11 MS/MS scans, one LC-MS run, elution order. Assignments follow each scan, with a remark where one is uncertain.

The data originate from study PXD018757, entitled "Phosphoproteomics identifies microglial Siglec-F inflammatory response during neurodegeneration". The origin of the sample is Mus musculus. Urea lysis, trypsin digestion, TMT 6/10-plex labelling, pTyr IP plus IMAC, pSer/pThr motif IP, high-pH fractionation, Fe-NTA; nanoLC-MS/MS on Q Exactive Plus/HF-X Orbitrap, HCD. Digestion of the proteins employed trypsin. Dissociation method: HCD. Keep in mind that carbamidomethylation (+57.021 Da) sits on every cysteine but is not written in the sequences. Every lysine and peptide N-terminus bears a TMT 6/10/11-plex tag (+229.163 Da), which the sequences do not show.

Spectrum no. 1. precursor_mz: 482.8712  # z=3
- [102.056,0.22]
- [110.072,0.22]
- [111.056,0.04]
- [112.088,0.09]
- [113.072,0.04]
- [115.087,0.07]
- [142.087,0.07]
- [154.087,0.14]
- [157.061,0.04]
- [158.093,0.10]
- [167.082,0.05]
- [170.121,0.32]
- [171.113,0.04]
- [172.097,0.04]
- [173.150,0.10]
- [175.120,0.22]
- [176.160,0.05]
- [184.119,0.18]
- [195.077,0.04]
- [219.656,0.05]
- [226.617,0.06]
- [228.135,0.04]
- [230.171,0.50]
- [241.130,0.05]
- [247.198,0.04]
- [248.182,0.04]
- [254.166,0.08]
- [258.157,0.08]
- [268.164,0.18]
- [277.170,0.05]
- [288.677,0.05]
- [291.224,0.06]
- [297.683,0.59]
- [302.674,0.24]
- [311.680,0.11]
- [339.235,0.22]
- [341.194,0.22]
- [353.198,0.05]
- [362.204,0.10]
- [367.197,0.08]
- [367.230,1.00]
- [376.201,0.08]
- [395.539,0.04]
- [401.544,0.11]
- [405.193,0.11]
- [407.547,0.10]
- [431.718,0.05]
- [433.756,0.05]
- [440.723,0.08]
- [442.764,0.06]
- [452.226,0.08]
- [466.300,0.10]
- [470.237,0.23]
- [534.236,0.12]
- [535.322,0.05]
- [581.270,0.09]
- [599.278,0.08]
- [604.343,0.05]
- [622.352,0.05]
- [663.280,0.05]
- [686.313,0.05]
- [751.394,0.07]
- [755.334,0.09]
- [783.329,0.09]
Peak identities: 367.230: b1; 230.171: tag ion; 175.120: y1; 110.072: H immonium; 102.056: E immonium; 339.235: a1; 268.164: b3-H3PO4++; 184.119: b1++; 534.236: y4-CH4SO; 405.193: y3-CH4SO; 311.680: b4-H3PO4++; 466.300: b2; 158.093: y1-NH3; 112.088: R-NH3 immonium; 258.157: y2-CH4SO; 376.201: b5-H3PO4++; 440.723: b6-H3PO4++; 751.394: b5-H3PO4; 535.322: b3-H3PO4; 663.280: y5-CH4SO; 622.352: b4-H3PO4
Top hit: HVS(+79.97)SEEM(+15.99)M(+15.99)R
Assignment confidence: fairly confident
Close rivals: HVSS(+79.97)EEM(+15.99)M(+15.99)R (doubtful)
Mods: phosphorylation on S3, oxidation on M7 and oxidation on M8 | Formula: C51[13C]4H93N15[15N]O23PS2 | Calculated mass: 1445.5883 Da | Observed mass: 1445.592 Da

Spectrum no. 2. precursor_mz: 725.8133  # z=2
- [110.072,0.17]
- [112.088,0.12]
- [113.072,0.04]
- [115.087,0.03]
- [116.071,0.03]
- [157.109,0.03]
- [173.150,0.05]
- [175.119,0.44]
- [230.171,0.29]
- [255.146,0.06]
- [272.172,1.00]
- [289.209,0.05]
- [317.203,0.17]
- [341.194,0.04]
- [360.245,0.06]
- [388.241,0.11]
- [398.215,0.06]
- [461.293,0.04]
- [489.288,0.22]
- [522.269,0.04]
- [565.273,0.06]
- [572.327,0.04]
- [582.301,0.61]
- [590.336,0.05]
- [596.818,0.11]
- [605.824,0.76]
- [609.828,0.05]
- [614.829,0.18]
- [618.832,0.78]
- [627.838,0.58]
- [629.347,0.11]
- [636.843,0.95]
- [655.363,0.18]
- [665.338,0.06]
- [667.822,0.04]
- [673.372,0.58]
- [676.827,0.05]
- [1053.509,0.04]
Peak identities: 272.172: y2; 582.301: y6-H3PO4; 673.372: b5-H3PO4; 175.119: y1; 230.171: tag ion; 489.288: b3; 317.203: b1; 112.088: R-NH3 immonium; 388.241: b2; 255.146: y2-NH3; 398.215: y4-H3PO4; 360.245: a2; 590.336: b4; 289.209: a1; 676.827: precursor-H3PO4++; 461.293: a3; 572.327: b4-H2O; 341.194: y3-H3PO4; 157.109: y1-H2O
Top hit: SATTT(+79.97)PSGS(+79.97)PR
Assignment confidence: confident
Mods: phosphorylation on T5 and phosphorylation on S9 | Formula: C50[13C]4H94N15[15N]O26P2 | Calculated mass: 1449.6105 Da | Taxon: Mus musculus | Observed mass: 1449.612 Da

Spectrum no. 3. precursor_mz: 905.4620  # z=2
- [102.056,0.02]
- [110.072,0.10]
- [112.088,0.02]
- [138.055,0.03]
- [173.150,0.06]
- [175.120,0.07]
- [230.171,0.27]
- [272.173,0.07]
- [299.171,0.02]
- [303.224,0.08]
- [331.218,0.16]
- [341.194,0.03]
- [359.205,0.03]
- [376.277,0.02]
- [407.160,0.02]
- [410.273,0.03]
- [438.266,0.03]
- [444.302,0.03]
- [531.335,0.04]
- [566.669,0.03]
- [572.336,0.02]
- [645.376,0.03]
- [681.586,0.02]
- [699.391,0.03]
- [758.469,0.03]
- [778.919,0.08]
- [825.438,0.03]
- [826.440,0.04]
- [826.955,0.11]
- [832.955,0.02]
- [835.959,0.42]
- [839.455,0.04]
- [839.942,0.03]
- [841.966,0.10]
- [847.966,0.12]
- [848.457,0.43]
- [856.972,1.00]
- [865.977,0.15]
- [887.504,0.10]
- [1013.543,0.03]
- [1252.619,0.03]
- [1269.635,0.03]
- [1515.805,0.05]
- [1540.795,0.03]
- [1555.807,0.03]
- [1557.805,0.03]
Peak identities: 230.171: tag ion; 331.218: b1; 887.504: b6; 303.224: a1; 175.120: y1; 272.173: y2; 531.335: b3; 444.302: b2; 1013.543: b8-H3PO4; 645.376: b4; 758.469: b5; 825.438: y8-H3PO4; 359.205: y3; 341.194: y3-H2O; 699.391: y6; 112.088: R-NH3 immonium; 102.056: E immonium
Top hit: TISNLEGS(+79.97)PSRSPR
Assignment confidence: fairly confident
Mods: phosphorylation on S8 | Formula: C69[13C]4H126N22[15N]O28P | Calculated mass: 1808.8985 Da | Taxon: Mus musculus | Observed mass: 1808.909 Da

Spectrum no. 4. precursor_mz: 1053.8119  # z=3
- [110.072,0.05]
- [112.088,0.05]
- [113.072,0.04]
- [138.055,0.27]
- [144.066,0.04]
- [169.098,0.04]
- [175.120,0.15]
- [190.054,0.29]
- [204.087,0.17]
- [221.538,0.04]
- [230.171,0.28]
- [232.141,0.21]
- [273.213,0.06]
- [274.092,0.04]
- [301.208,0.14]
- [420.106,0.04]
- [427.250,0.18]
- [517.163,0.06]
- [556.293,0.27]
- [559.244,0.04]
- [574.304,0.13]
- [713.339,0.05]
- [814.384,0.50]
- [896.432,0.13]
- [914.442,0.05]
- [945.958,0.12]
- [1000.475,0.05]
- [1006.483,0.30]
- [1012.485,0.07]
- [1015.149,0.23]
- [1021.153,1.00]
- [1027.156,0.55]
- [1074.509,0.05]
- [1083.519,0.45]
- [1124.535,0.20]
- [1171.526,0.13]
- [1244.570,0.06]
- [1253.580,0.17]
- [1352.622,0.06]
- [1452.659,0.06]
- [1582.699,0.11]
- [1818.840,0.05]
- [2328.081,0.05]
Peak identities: 1021.153: precursor-H3PO4+++; 814.384: y8; 1083.519: y21++; 230.171: tag ion; 556.293: b4-H3PO4; 232.141: y2; 1124.535: b20-H3PO4++; 427.250: b3-H3PO4; 1253.580: y24++; 175.120: y1; 301.208: b1; 1171.526: y11; 896.432: b7-H3PO4; 945.958: b17-H3PO4++; 1582.699: y15; 273.213: a1; 1244.570: y24-H2O++; 1352.622: y26-H3PO4++; 1818.840: y17-NH3; 112.088: R-NH3 immonium; 110.072: H immonium; 1074.509: y21-H2O++; 713.339: y7; 169.098: internal PA; 559.244: y6-NH3
Top hit: AGS(+79.97)EPQDGATTPRPAQDELDTHTGGEGR
Assignment confidence: tentative
Close rivals: AGSEPQDGATT(+79.97)PRPAQDELDTHTGGEGR (doubtful); AGSEPQDGAT(+79.97)TPRPAQDELDTHTGGEGR (doubtful)
Taxon: Mus musculus | Observed mass: 3158.414 Da

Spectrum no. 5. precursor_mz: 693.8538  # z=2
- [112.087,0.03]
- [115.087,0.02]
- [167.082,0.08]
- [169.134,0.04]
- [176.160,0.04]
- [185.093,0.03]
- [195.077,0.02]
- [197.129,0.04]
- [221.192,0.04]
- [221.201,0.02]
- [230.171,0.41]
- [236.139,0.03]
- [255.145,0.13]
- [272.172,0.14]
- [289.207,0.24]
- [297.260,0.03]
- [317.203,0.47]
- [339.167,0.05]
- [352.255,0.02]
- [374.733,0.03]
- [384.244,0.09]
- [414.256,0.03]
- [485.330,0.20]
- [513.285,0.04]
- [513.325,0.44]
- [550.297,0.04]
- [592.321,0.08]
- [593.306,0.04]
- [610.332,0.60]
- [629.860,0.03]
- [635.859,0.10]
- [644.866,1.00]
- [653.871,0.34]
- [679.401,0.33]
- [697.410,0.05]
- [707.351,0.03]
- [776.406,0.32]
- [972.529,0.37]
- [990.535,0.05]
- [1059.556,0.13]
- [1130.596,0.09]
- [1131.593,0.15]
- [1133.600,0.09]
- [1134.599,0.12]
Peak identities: 644.866: precursor-H3PO4++; 610.332: y6; 317.203: b1; 513.325: b3; 230.171: tag ion; 972.529: y10-H3PO4; 679.401: b5-H3PO4; 776.406: y8-H3PO4; 289.207: a1; 485.330: a3; 272.172: y2; 255.145: y2-NH3; 592.321: y6-H2O; 167.082: internal SP-H2O; 339.167: internal PPGS; 593.306: y6-NH3; 197.129: internal PV; 169.134: internal PV-CO; 185.093: internal SP; 414.256: b2; 112.087: R-NH3 immonium
Top hit: SPVPS(+79.97)PPGSPR
Assignment confidence: confident
Mods: phosphorylation on S5 | Formula: C55[13C]4H97N15[15N]O20P | Calculated mass: 1385.6907 Da | Taxon: Mus musculus | Observed mass: 1385.693 Da

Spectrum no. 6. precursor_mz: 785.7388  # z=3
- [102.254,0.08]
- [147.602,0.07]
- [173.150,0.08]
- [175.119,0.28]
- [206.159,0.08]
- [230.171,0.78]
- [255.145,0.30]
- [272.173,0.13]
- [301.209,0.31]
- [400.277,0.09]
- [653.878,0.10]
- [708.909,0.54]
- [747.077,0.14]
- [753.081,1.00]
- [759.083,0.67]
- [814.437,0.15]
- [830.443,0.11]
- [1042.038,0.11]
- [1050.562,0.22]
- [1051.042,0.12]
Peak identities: 753.081: precursor-H3PO4+++; 230.171: tag ion; 708.909: y11++; 301.209: b1; 255.145: y2-NH3; 175.119: y1; 814.437: b11-H3PO4++; 272.173: y2; 830.443: y8; 400.277: b2
Top hit: AVS(+79.97)EQDTKQAEAVTSPR
Assignment confidence: fairly confident
Mods: phosphorylation on S3 | Formula: C90[13C]8H166N25[15N]2O37P | Calculated mass: 2354.1885 Da | Observed mass: 2354.195 Da

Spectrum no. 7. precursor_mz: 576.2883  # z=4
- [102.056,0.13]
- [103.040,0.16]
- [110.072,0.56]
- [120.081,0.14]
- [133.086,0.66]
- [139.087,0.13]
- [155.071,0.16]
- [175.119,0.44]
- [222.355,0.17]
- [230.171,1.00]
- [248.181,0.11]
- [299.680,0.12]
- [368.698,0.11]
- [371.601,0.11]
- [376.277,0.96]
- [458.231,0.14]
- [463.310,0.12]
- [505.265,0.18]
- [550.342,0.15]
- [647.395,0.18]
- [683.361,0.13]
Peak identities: 230.171: tag ion; 376.277: y1; 647.395: y4; 550.342: y3; 683.361: b5-H3PO4; 463.310: y2
Top hit: DAPTS(+79.97)PASVASSSSTPSSK
Assignment confidence: tentative
Close rivals: DAPT(+79.97)SPASVASSSSTPSSK (doubtful); DAPTSPASVASSSST(+79.97)PSSK (doubtful)
Observed mass: 2301.124 Da

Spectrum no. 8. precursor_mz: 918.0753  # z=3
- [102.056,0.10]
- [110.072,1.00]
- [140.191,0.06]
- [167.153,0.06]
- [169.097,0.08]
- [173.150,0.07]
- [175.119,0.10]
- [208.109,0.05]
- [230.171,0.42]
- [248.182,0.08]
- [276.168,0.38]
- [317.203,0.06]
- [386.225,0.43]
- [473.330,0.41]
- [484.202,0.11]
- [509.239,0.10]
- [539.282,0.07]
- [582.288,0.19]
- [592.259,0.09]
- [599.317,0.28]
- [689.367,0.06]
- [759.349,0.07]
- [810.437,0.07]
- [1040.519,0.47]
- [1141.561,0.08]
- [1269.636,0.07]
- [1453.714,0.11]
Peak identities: 110.072: H immonium; 1040.519: y9; 386.225: b2-H3PO4; 230.171: tag ion; 276.168: y2; 599.317: y5; 582.288: y5-NH3; 484.202: b2; 1453.714: y13; 102.056: E immonium; 175.119: y1; 1141.561: y10; 169.097: internal PA; 759.349: y6; 1269.636: y11; 810.437: b6-H3PO4; 317.203: b1
Top hit: SS(+79.97)PVNNHSS(+79.97)PSQTPALCPPETR
Assignment confidence: leaning
Close rivals: SS(+79.97)PVNNHS(+79.97)SPSQTPALCPPETR (doubtful)
Taxon: Mus musculus | Observed mass: 2751.204 Da

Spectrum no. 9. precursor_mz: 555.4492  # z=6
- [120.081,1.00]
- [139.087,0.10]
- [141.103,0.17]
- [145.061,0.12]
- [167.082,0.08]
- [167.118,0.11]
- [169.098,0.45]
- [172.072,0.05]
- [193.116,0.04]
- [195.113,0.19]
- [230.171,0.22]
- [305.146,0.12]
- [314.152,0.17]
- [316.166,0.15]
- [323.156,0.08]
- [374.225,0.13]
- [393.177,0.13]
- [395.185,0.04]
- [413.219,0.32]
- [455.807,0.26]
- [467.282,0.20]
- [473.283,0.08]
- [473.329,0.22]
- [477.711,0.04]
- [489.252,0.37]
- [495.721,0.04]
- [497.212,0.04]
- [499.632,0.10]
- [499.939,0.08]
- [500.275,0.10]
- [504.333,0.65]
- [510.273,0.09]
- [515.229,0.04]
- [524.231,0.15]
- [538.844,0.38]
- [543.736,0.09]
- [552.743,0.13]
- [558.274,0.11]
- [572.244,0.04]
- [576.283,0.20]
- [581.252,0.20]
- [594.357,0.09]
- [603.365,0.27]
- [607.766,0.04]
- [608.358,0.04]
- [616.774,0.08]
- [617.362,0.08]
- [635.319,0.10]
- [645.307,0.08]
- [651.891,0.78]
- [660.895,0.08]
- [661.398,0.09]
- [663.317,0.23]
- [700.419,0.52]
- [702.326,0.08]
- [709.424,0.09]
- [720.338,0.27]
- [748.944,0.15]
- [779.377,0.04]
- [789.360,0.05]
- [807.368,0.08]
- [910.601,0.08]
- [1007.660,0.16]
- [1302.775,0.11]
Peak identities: 120.081: F immonium; 651.891: y10-H3PO4++; 504.333: y7++; 700.419: y11-H3PO4++; 169.098: internal AP; 538.844: y8-H3PO4++; 489.252: b3; 413.219: internal PAFP; 603.365: y9-H3PO4++; 720.338: b6; 455.807: y6++; 663.317: b5; 473.329: y2; 230.171: tag ion; 576.283: b4; 195.113: internal PP; 141.103: internal AP-CO; 1007.660: y7; 316.166: internal PAF; 748.944: y12-H3PO4++; 374.225: b2; 145.061: internal SG; 558.274: b4-H2O; 167.118: internal PP-CO; 1302.775: y10-H3PO4; 500.275: y11+++ iso1; 635.319: a5; 510.273: internal PAFPP; 499.939: y11+++; 807.368: b7; 910.601: y6; 702.326: b6-H2O; 645.307: b5-H2O; 172.072: internal GGG; 789.360: b7-H2O; 779.377: a7
Top hit: SGDSSGSGSGGGGAAPAFPPPPES(+79.97)PPALRPK
Assignment confidence: fairly confident
Mods: phosphorylation on S24 | Formula: C136[13C]8H226N37[15N]2O49P | Calculated mass: 3326.6338 Da | Taxon: Mus musculus | Observed mass: 3326.652 Da

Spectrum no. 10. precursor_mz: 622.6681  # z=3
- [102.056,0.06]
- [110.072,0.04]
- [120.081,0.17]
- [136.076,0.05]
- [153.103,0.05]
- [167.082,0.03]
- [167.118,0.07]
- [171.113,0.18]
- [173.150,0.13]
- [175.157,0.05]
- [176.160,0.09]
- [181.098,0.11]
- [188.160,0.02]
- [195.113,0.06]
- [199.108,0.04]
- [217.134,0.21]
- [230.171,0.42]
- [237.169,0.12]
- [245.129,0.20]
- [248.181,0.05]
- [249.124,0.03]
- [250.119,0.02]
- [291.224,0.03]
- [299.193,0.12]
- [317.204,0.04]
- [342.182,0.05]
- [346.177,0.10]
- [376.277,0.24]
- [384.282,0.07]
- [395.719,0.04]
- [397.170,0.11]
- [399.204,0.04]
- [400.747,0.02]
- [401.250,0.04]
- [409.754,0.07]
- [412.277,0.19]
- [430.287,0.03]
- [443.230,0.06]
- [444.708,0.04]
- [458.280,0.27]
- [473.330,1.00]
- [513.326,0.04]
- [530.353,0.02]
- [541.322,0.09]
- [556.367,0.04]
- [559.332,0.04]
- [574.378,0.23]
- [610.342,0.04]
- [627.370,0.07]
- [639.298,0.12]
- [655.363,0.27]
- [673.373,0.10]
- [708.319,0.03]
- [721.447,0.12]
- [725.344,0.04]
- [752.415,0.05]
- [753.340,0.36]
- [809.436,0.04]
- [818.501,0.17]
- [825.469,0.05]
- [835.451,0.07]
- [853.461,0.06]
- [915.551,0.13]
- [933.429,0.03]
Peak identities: 473.330: y2; 230.171: tag ion; 753.340: b4; 458.280: y6++; 655.363: b4-H3PO4; 376.277: y1; 574.378: y3; 217.134: internal PF-CO; 245.129: internal PF; 412.277: b2-H3PO4; 171.113: internal PT-CO; 120.081: F immonium; 818.501: y5; 915.551: y6; 237.169: y2++; 721.447: y4; 639.298: b3; 181.098: internal PT-H2O; 397.170: b1; 346.177: internal PFT; 541.322: b3-H3PO4; 409.754: y5++; 167.118: internal PP-CO; 443.230: internal TPPF; 195.113: internal PP; 853.461: b6-H3PO4; 102.056: E immonium; 342.182: internal PPF; 752.415: b5-H3PO4; 556.367: y3-H2O; 725.344: a4; 199.108: internal PT; 933.429: b6-H2O; 249.124: internal FT; 400.747: y5-H2O++
Top hit: S(+79.97)LENPTPPFTPK
Assignment confidence: confident
Mods: phosphorylation on S1 | Formula: C77[13C]8H135N16[15N]2O26P | Calculated mass: 1864.9742 Da | Taxon: Mus musculus | Observed mass: 1864.982 Da

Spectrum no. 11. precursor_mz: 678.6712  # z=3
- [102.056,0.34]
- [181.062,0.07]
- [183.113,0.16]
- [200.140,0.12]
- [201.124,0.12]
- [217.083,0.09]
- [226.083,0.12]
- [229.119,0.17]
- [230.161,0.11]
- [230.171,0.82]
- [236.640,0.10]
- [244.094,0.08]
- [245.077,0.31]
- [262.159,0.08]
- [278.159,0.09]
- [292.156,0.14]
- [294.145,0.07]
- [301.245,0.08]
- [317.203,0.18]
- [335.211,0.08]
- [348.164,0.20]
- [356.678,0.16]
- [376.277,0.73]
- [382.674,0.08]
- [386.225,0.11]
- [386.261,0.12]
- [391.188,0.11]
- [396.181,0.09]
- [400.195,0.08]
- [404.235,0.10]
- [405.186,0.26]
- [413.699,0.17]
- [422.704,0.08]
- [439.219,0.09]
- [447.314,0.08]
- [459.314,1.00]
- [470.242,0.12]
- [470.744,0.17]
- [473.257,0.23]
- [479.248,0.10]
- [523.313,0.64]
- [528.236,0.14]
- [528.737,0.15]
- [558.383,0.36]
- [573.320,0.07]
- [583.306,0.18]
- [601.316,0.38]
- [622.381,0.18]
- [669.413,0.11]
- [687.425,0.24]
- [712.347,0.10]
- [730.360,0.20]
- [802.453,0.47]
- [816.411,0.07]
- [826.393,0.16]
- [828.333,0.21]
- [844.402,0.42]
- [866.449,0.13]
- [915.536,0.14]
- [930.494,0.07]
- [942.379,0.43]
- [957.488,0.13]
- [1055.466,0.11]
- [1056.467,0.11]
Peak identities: 459.314: y2-CH4SO; 230.171: tag ion; 376.277: y1; 523.313: y2; 802.453: y5-CH4SO; 942.379: b6; 844.402: b6-H3PO4; 601.316: b4-H3PO4; 558.383: y3-CH4SO; 102.056: E immonium; 687.425: y4-CH4SO; 473.257: b3-H3PO4; 828.333: b5; 730.360: b5-H3PO4; 622.381: y3; 317.203: b1; 915.536: y6-CH4SO; 957.488: b7-H3PO4; 866.449: y5; 1056.467: b7 iso1; 230.161: y2-CH4SO++; 386.225: b2-H2O; 1055.466: b7; 404.235: b2; 262.159: y2++
Top hit: SSS(+79.97)QENLLDEVM(+15.99)K
Assignment confidence: fairly confident
Mods: phosphorylation on S3 and oxidation on M12 | Formula: C76[13C]8H143N18[15N]2O33PS | Calculated mass: 2032.9794 Da | Taxon: Mus musculus | Observed mass: 2032.992 Da